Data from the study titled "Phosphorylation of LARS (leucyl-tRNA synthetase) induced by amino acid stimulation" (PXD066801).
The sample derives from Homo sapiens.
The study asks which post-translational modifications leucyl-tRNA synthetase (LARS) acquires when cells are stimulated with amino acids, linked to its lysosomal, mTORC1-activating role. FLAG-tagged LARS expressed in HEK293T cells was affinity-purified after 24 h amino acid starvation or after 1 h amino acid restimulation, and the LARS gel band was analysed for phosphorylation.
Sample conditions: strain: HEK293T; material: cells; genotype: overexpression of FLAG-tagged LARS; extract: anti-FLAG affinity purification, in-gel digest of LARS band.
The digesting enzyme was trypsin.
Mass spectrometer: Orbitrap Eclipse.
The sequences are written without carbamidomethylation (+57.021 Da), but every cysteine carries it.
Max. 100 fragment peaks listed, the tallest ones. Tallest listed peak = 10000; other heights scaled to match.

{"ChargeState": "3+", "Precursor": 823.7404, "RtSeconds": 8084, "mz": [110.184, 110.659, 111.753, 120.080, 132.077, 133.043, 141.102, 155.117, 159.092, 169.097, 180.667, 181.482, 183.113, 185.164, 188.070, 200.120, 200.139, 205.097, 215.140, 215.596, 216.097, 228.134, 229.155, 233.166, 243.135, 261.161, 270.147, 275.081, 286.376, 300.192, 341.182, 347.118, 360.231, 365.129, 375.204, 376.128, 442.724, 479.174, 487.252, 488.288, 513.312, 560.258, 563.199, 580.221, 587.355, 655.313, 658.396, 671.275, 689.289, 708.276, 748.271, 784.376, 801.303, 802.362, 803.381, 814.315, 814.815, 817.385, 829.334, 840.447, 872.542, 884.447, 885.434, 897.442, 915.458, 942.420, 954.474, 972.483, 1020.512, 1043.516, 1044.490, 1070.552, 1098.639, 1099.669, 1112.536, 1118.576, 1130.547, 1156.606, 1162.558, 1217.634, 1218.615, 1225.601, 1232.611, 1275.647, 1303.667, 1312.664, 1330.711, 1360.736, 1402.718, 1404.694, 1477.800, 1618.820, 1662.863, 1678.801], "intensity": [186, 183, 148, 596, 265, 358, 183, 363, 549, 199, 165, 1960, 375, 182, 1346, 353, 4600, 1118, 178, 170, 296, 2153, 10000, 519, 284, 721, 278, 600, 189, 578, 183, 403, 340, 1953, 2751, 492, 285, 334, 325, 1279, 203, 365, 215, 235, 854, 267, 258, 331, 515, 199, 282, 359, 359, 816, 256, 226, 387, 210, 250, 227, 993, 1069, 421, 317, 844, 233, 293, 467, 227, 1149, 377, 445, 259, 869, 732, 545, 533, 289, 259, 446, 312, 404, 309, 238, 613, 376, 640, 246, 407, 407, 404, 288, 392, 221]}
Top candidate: NIFLVAATLRPETMFGQTNCW - near certain
PTMs: only the fixed ones
Theoretical neutral mass: 2468.1981 Da
Mass error: +0.5 ppm
Explained intensity: 34%
Protein's organism: Homo sapiens
Observed mass: 2468.199 Da
Residues the ladder does not order: N1-I2, A7-R10, P11-G16
Ion assignments: y1 = 205.097, y2 = 365.129, y3 = 479.174, y4 = 580.221, y5 = 708.276, b2 = 228.134, b3 = 375.204, b4 = 488.288, b5 = 587.355, b6 = 658.396, b10 = 1099.669, y2-H2O = 347.118, y4-NH3 = 563.199, y6-NH3 = 748.271, y19-H2O^2 = 1112.536, a2 = 200.139, internal FLV = 360.231, internal TNC = 376.128, imm. F = 120.080, imm. C(cam) = 133.043, imm. W = 159.092